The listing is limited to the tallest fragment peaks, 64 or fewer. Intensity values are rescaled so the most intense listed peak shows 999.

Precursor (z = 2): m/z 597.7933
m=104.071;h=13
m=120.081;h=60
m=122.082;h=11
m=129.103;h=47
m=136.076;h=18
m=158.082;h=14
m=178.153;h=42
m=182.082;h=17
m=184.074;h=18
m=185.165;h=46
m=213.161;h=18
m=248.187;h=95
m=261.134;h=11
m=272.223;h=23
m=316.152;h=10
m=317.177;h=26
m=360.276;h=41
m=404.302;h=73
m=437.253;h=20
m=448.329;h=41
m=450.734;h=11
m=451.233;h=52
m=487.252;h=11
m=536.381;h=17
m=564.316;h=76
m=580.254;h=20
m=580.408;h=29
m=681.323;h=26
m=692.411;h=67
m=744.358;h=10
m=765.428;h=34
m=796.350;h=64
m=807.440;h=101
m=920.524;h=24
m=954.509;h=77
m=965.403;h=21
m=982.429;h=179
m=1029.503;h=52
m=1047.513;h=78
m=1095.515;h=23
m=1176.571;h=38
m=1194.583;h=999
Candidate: [Gln->pyro-Glu]-QEFDKLREF
Estimated confidence: near certain, 99%
Modified residues: cyclisation to pyroglutamate on the N-terminus
Chemical formula: C55H79N13O17
Calculated monoisotopic mass: 1193.5717 Da
Intensity explained: 57%
Bonds covered: 7 of 8
Species: Homo sapiens
Fragment assignments: 1194.583 p, 807.440 y6, 954.509 y7, 564.316 y4, 692.411 y5, 120.081 imm. F, 1029.503 b8, 451.233 y3, 450.734 b7++, 744.358 b6

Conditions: Sample: Homo sapiens. Sample details: strain: HCT116; material: colon cancer cells. Digestion enzyme: none used. The peptides were measured on Orbitrap Fusion Lumos.